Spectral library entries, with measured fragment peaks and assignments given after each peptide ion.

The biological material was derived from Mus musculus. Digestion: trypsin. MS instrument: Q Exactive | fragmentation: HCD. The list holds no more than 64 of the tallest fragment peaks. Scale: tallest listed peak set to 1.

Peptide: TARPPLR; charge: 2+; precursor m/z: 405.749
692.417=0.06[y6-NH3]  654.391=0.04  636.380=0.19[b6]  621.381=0.17[y5-NH3]
608.386=0.26[a6]  592.350=0.03  564.363=0.04  482.307=0.85[y4]
465.279=0.08[y4-NH3]  464.297=0.04[y4-H2O]  426.243=0.05[b4]  422.274=0.04
397.235=0.07[parent-NH3(2+)]  396.743=0.06[parent-H2O(2+)]  388.230=0.03  385.254=0.08[y3]
383.736=0.60  376.224=0.04  368.227=0.03[y3-NH3]  366.217=0.03
355.226=0.07[y6(2+)]  329.192=0.38[b3]  326.206=0.03  325.222=0.02
319.707=0.06[y5(2+)]  312.165=0.06[b3-NH3]  311.195=0.09[y5-NH3(2+)]  304.696=0.04
303.213=0.05  301.197=0.06[a3]  295.139=0.03  294.155=0.02
290.183=0.03  285.166=0.06  262.152=0.05[b5(2+)]  248.154=0.16
241.657=0.18[y4(2+)]  213.626=0.06[b4(2+)]  211.118=0.12  204.426=0.06
204.413=0.07  199.628=0.06  175.118=1.00[y1]  173.091=0.26[b2]
159.112=0.05  158.092=0.12[y1-NH3]  157.108=0.06[y1-H2O]  145.096=0.40[a2]
130.097=0.03  129.101=0.03  129.065=0.04  116.070=0.08
115.086=0.22  113.071=0.04  112.087=0.19[R-NH3 immonium]  101.071=0.09
86.096=0.11[L/I immonium]  84.081=0.04  84.044=0.09  74.060=0.24[a1]
72.081=0.02  70.065=0.47[P immonium]  60.056=0.08  60.045=0.02
Confidence: strong

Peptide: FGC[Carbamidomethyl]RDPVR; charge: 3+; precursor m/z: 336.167
685.306=0.02  657.312=0.03  625.341=0.02[y5-NH3]  571.318=0.06
489.186=0.22[int(GC[Carbamidomethyl]RD)]  486.266=0.02[y4]  474.266=0.07  472.160=0.01
432.165=0.03[int(C[Carbamidomethyl]RD)]  430.213=0.36[y7(2+)]  421.699=0.03[y7-NH3(2+)]  417.201=0.05
412.694=0.01  403.229=0.03  401.702=0.04[y6(2+)]  393.189=0.01[y6-NH3(2+)]
384.708=0.02  374.160=0.02[int(GC[Carbamidomethyl]R)]  371.239=0.32[y3]  354.212=0.02[y3-NH3]
353.229=0.01[y3-H2O]  329.160=0.02  321.687=0.01[y5(2+)]  293.623=0.01
288.202=0.18  286.163=0.18  284.123=0.03  274.186=0.01[y2]
218.059=0.02[int(GC[Carbamidomethyl])]  205.225=0.02  205.096=0.01[b2]  201.123=0.02
201.032=0.01  197.128=0.02[int(PV)]  186.123=0.01[y3(2+)]  177.101=0.02[a2]
175.118=0.20[y1]  169.133=0.03[int(PV-CO)]  169.097=0.02  158.092=0.03[y1-NH3]
141.102=0.02  131.049=0.01  120.085=0.01  120.081=1.00[F immonium]
116.070=0.01  115.086=0.01  112.087=0.02[R-NH3 immonium]  103.054=0.03
86.097=0.03  84.081=0.01  84.045=0.02  75.056=0.02
72.081=0.14[V immonium]  70.066=0.21[P immonium]
Confidence: very strong

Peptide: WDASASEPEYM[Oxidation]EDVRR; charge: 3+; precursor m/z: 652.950
1193.526=0.15[y9-NH3]  1190.560=0.13  1146.549=0.11[y9-CH4SO]  1129.525=0.15
1067.595=0.56  1004.457=0.31  1003.458=0.15  952.564=0.12
885.881=0.23[y15(2+)]  867.503=0.44  853.883=0.55[y15-CH4SO(2+)]  841.394=0.18
840.389=0.12  828.368=0.46[y14(2+)]  823.521=0.13  796.368=0.92[y14-CH4SO(2+)]
792.849=0.17[y13(2+)]  760.850=0.58[y13-CH4SO(2+)]  749.332=0.20[y12(2+)]  717.334=0.29[y12-CH4SO(2+)]
713.816=0.20[y11(2+)]  697.398=0.52  686.984=0.12  681.817=0.25[y11-CH4SO(2+)]
635.385=0.15  607.318=0.16  605.778=0.47[y9(2+)]  602.833=0.19
573.780=0.69[y9-CH4SO(2+)]  514.276=0.12  494.233=0.17  492.731=0.13[y7(2+)]
467.298=0.31  460.732=0.20[y7-CH4SO(2+)]  430.289=0.27[y3]  379.233=0.12
328.128=0.13  302.889=0.16  302.869=0.14  302.113=0.28[b2]
285.086=0.50  282.180=0.13  272.171=0.13  237.134=0.39
235.143=0.14  227.102=0.10  220.107=0.11  215.138=0.11
214.097=0.11  211.143=0.13  209.139=0.13  202.086=0.16
201.122=0.13  183.149=0.15  175.118=0.65[y1]  173.128=0.17
170.059=0.62  169.133=0.18  166.060=0.18  159.091=1.00[W immonium]
159.076=0.12  147.112=0.14  143.117=0.15  136.075=0.50[Y immonium]
Confidence: very strong